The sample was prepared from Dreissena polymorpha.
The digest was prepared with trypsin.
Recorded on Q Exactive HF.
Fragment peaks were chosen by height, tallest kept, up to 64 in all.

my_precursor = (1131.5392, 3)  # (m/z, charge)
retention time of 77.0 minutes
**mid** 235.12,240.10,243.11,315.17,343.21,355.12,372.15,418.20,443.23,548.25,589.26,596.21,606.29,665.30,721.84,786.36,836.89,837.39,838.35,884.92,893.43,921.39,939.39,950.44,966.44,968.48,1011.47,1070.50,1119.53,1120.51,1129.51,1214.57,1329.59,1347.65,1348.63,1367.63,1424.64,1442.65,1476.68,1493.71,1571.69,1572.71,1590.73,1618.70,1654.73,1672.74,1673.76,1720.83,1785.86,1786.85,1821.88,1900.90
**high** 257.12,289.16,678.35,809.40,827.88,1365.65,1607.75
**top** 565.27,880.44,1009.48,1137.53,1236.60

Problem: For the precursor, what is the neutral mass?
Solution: Computed: 3391.596 Da. Method: (m/z − 1.00728) × 3.

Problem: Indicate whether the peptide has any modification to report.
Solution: No.

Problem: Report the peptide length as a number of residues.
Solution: Length: 28 residues.

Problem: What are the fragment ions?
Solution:
m/z 289.16: y2
m/z 418.20: y3
m/z 565.27: y4
m/z 678.35: y5
m/z 809.40: y6
m/z 880.44: y7
m/z 1009.48: y8
m/z 1137.53: y9
m/z 1236.60: y10
m/z 1365.65: y11
m/z 1493.71: y12
m/z 1607.75: y13
m/z 1720.83: y14
m/z 1821.88: y15
m/z 315.17: b3
m/z 443.23: b4
m/z 606.29: b5
m/z 968.48: b8
m/z 1214.57: b10
m/z 1329.59: b11
m/z 665.30: b11^2
m/z 1442.65: b12
m/z 721.84: b12^2
m/z 786.36: b13^2
m/z 1672.74: b14
m/z 836.89: b14^2
m/z 1785.86: b15
m/z 893.43: b15^2
m/z 950.44: b16^2
m/z 548.25: y4-NH3
m/z 1119.53: y9-H2O
m/z 1120.51: y9-NH3
m/z 1347.65: y11-H2O
m/z 1348.63: y11-NH3
m/z 1476.68: y12-NH3
m/z 1590.73: y13-NH3
m/z 589.26: b5-NH3
m/z 1654.73: b14-H2O
m/z 827.88: b14-H2O^2
m/z 884.92: b15-NH3^2
m/z 1070.50: b18-NH3^2
m/z 235.12: int PH
m/z 243.11: int NQ
m/z 257.12: int QQ
m/z 372.15: int NQE
m/z 596.21: int PHMDD
m/z 837.39: b14^2 M+1

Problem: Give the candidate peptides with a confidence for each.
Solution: SVQQYKPHMDDLETINQEVQEAMIFENR
Confidence: 99%